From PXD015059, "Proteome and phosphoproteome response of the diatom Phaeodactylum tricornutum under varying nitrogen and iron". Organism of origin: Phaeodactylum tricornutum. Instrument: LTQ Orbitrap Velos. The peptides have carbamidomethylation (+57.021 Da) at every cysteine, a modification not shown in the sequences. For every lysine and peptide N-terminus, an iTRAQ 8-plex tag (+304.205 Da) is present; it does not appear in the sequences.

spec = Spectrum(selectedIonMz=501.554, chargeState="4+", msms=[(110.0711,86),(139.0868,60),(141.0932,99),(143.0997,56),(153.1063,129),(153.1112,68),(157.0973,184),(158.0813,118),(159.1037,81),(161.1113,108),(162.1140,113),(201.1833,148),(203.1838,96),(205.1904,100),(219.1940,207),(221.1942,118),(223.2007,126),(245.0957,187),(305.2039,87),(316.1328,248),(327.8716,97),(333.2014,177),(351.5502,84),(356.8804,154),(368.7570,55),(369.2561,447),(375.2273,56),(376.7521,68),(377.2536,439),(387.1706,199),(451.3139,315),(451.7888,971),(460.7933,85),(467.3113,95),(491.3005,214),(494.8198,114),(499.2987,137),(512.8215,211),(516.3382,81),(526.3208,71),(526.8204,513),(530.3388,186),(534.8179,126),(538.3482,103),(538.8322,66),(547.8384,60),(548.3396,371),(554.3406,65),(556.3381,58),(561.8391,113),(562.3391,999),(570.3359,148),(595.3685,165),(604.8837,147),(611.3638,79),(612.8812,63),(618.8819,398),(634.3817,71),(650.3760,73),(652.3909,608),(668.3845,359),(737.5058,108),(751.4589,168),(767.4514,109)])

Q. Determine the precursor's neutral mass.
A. Take the m/z, subtract 1.00728, multiply what remains by 4, and you get 2002.187 Da.

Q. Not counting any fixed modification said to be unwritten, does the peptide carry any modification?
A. Yes, list oxidation on P2 and oxidation on M3.

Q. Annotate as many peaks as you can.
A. 451.3139 (y1), 538.3482 (y2), 595.3685 (y3), 652.3909 (y4), 751.4589 (y5), 737.5058 (b1), 369.2561 (b1(2+)), 499.2987 (b3(2+)), 534.8179 (b4(2+)), 570.3359 (b5(2+)), 634.3817 (y4-H2O)

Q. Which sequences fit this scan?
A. KP(ox)M(ox)AAIVGGSK (99%)

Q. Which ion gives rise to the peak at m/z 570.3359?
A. Identity of m/z 570.3359: b5(2+) - the first 5 residues (KPMAA), charge 2+.